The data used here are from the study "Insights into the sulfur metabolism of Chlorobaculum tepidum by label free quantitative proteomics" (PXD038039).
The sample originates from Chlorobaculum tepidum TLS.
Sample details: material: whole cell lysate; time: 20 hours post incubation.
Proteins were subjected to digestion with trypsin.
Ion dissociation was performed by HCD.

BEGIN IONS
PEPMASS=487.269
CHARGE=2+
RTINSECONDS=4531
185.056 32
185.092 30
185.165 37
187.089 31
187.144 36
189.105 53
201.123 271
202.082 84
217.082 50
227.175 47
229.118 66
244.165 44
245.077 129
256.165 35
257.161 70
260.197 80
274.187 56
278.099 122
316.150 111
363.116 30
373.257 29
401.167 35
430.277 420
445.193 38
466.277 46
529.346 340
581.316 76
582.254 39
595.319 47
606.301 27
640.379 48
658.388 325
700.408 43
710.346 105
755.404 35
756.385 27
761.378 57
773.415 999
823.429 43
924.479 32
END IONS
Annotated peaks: 274.187 = y(2) +VR; 373.257 = y(3) +V; 430.277 = y(4) +G; 529.346 = y(5) +V; 658.388 = y(6) +E; 773.415 = y(7) +D; 201.123 = b(2) +SL; 316.150 = b(3) +D; 445.193 = b(4) +E; 257.161 = y(2)-NH3; 640.379 = y(6)-H2O; 755.404 = y(7)-H2O; 756.385 = y(7)-NH3; 217.082 = internal DE-CO; 229.118 = internal LD; 245.077 = internal DE; 256.165 = internal VGV; 401.167 = internal DEVG
Candidates:
#1 SLDEVGVVR	confident, 99%
Share of listed intensity explained: 73%
Backbone bonds with an ion: 6 of 8
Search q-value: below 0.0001
Protein match: Uncharacterized protein (CT1920, Q8KB69)
Protein's organism: Chlorobaculum tepidum
Precursor neutral mass: 972.523 Da
Order not shown by the fragments: S1-L2, V8-R9